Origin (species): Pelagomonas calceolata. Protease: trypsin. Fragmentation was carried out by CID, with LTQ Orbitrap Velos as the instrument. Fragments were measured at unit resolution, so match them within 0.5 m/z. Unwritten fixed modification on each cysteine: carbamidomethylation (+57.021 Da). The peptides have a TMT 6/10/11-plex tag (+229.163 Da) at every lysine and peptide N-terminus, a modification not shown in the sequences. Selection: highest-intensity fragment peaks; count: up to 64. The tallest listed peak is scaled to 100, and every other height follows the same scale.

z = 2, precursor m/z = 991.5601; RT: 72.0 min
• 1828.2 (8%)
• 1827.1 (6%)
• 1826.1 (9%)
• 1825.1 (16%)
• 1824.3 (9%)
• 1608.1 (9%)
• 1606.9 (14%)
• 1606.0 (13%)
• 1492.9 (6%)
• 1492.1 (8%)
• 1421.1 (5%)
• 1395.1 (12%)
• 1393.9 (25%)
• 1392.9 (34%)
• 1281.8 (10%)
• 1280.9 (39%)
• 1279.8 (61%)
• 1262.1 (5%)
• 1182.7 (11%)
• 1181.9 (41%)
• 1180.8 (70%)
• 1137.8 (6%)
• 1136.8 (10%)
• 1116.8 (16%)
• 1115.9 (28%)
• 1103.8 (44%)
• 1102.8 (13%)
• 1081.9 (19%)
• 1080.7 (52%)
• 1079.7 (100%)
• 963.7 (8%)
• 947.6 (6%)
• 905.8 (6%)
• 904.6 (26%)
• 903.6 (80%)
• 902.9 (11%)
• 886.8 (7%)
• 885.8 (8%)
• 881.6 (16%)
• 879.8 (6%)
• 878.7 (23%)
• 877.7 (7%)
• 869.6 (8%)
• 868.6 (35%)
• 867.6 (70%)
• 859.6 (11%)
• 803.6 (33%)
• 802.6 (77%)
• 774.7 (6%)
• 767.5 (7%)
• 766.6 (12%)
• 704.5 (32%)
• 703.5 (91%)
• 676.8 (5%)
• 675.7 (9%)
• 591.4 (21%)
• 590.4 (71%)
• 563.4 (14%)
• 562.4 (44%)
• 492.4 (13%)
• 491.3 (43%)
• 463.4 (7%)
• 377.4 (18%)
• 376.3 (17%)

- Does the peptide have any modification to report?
  Modifications to report: none.

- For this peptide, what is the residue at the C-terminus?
  Lysine, K.

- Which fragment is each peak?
  376.3 (y1), 766.6 (y4), 867.6 (y5), 1079.7 (y7), 1180.8 (y8), 1279.8 (y9), 1392.9 (y10), 1492.1 (y11), 1606.0 (y12), 377.4 (b1), 491.3 (b2), 590.4 (b3), 703.5 (b4), 802.6 (b5), 903.6 (b6), 1421.1 (b11), 1606.9 (b12), 463.4 (a2), 774.7 (a5), 562.4 (y2 or a3), 492.4 (b2 M+1), 591.4 (b3 M+1), 704.5 (b4 M+1), 767.5 (y4 M+1), 803.6 (b5 M+1), 868.6 (y5 M+1), 904.6 (b6 M+1), 1080.7 (y7 M+1), 1181.9 (y8 M+1), 1280.9 (y9 M+1), 1393.9 (y10 M+1), 1492.9 (y11 M+1), 1608.1 (b12 M+1)

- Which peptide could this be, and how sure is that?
  #1 FNVIVTPDTGFWK [near certain]

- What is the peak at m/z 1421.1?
  m/z 1421.1 = b11; the first 11 residues (FNVIVTPDTGF), charge 1+.

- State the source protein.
  UBC core domain-containing protein (PCAL00307_LOCUS20135, A0A7S4A5T5), residues 83 to 95.

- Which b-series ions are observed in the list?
  b1, b2, b3, b4, b5, b6, b11 and b12.